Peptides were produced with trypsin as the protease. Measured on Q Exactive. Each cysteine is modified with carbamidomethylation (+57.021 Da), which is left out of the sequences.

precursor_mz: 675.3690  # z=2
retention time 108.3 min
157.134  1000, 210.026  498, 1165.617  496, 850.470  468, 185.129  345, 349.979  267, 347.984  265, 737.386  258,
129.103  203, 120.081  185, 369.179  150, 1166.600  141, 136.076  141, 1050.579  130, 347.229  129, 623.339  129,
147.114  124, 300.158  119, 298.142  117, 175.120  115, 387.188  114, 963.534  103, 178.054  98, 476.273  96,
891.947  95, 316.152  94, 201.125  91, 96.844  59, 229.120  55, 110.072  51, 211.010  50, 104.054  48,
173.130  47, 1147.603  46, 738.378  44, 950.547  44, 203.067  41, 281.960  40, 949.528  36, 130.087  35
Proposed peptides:
1. AIDSLLNFETVK	99%
Modifications: none
Precursor mass error: -0.3 ppm
Intensity explained: 68%
Backbone bonds with an ion: 9 of 11
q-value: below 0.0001
Residues whose order the peaks leave open: A1-I2, T10-V11
Annotated peaks: {"immonium F": 120.081, "y1-H2O": 129.103, "y1-NH3": 130.087, "y1": 147.114, "a2": 157.134, "int(SL-CO)": 173.130, "b2": 185.129, "int(SL)": 201.125, "int(DS)": 203.067, "int(ID)": 229.120, "int(IDS-H2O)": 298.142, "b3": 300.158, "int(IDS)": 316.152, "y3": 347.229, "b4-H2O": 369.179, "b4": 387.188, "y4": 476.273, "y5": 623.339, "y6": 737.386, "y7": 850.470, "y9": 1050.579, "y10-H2O": 1147.603, "y10": 1165.617}